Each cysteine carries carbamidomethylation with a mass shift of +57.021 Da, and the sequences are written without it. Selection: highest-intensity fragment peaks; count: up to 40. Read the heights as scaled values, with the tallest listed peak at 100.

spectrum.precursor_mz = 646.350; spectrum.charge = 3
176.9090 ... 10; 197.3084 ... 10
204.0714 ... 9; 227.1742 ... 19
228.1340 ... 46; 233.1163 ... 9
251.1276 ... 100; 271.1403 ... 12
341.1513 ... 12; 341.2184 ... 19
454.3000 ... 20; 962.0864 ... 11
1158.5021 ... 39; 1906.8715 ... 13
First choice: [Carbamyl]-ALLLLLVGGVDCTPHGMK (prob. 0.35); another sequence or form (prob. 0.65)
Assignments: 228.1340 (b2), 1158.5021 (y11), 454.3000 (b4), 341.2184 (b3)

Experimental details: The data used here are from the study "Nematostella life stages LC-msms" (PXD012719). The sample originates from Nematostella vectensis. The protease used was trypsin. Note that the instrument was Q Exactive. The peak lists were processed by MaxQuant, which moves fragments of known charge to their 1+ m/z.